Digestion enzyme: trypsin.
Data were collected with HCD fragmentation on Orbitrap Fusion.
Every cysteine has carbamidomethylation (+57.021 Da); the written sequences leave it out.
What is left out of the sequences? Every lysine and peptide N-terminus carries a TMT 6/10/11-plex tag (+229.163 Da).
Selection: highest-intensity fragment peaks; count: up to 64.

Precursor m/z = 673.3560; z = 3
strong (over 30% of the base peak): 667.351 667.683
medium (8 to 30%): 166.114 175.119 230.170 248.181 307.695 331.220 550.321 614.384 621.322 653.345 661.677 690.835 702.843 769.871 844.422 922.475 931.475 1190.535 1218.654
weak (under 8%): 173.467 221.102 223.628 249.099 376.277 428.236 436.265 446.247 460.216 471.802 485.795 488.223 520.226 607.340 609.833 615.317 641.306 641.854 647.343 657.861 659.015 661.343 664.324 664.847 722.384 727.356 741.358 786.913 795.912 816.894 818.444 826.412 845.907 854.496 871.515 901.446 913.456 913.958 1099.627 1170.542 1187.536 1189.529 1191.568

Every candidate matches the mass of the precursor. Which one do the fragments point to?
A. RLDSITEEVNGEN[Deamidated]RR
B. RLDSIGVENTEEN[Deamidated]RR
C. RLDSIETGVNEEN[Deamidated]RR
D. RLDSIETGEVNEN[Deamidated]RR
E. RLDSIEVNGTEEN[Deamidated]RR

Best fit: B

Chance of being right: 99%
Peak identities:
  667.683 parent-NH3+++
  667.351 parent-H2O+++
  844.422 b13++
  166.114 y2++
  175.119 y1
  922.475 b14++
  331.220 y2
  307.695 b3++
  230.170 whole tag
  702.843 y12++
  614.384 b3
  550.321 b8++
  460.216 y7++
  223.628 y3++
  722.384 b11++
  786.913 b12++
  607.340 b9++
  485.795 b7++
  1187.536 y10-NH3
  1099.627 b8
  913.958 b14-NH3++
  436.265 b6++
  446.247 y3
  428.236 y3-H2O
  816.894 y14++
  854.496 b6-NH3
  657.861 b10++
  871.515 b6
  913.456 b14-H2O++